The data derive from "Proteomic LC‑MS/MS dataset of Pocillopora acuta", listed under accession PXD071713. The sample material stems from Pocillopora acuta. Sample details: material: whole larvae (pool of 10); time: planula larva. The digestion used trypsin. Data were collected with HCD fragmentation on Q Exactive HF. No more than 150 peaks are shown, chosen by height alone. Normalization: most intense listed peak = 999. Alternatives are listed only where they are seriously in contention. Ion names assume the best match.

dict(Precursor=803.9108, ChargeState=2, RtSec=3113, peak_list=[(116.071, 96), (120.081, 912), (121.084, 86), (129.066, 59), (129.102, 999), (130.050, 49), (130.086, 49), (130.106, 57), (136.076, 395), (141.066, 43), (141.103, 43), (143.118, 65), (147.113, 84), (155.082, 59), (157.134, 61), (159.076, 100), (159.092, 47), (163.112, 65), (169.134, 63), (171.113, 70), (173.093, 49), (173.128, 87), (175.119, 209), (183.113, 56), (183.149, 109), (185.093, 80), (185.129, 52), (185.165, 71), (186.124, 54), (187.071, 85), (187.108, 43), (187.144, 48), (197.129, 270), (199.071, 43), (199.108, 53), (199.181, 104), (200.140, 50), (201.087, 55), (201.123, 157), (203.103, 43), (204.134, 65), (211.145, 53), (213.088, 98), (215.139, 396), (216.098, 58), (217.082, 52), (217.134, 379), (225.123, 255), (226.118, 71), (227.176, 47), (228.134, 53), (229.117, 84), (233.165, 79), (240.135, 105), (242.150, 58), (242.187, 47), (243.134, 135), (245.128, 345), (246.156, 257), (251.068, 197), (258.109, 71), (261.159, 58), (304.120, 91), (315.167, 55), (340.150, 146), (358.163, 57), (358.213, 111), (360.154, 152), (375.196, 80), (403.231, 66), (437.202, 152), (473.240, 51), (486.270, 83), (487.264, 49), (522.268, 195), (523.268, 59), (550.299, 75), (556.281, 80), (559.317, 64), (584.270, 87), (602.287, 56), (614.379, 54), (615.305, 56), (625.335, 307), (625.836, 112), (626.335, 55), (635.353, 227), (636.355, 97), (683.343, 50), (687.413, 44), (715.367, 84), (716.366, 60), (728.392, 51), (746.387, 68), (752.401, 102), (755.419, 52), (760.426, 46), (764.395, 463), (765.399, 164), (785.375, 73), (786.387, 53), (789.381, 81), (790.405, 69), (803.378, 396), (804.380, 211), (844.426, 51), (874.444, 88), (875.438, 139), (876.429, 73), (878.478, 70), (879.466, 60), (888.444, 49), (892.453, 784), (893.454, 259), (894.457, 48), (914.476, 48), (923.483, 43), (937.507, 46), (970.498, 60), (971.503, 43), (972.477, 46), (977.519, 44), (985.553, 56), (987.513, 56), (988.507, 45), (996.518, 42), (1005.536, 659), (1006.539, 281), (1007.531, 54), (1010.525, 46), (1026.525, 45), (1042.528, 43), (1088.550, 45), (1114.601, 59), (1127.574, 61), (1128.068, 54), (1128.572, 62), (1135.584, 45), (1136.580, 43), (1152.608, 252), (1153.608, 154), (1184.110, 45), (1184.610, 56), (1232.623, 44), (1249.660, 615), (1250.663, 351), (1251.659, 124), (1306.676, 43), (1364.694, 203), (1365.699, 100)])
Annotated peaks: 175.119 = y1, 246.156 = y2, 375.196 = y3, 522.268 = y4, 635.353 = y5, 764.395 = y6, 892.453 = y7, 1005.536 = y8, 1152.608 = y9, 1249.660 = y10, 625.335 = y10²⁺, 1364.694 = y11, 243.134 = b2, 358.163 = b3, 602.287 = b5, 715.367 = b6, 972.477 = b8, 1232.623 = b10, 746.387 = y6-H2O, 874.444 = y7-H2O, 1135.584 = y9-NH3, 225.123 = b2-H2O, 340.150 = b3-H2O, 437.202 = b4-H2O, 584.270 = b5-H2O, 215.139 = a2, 173.093 = int EA-CO, 185.093 = int DP-CO, 201.087 = int EA, 201.123 = int LD-CO, 213.088 = int DP, 217.134 = int PF-CO, 229.117 = int LD, 233.165 = int FL-CO, 242.150 = int LQ, 245.128 = int PF, 258.109 = int QE, 261.159 = int FL, 358.213 = int PFL, 360.154 = int DPF, 473.240 = int LDPF, 486.270 = int PFLQ, 120.081 = Imm-F, 121.084 = Imm-F iso1, 523.268 = y4 iso1, 625.836 = y10²⁺ iso1, 626.335 = y10²⁺ iso2, 636.355 = y5 iso1, 716.366 = b6 iso1, 765.399 = y6 iso1, 893.454 = y7 iso1, 894.457 = y7 iso2, 1006.539 = y8 iso1, 1136.580 = y9-NH3 iso1, 1153.608 = y9 iso1, 1250.663 = y10 iso1, 1251.659 = y10 iso2, 1365.699 = y11 iso1
Candidates:
1. ELDPFLQELFEAR, 99%
Modifications: none
Elemental formula: C74H111N17O23
Monoisotopic mass: 1605.8039 Da
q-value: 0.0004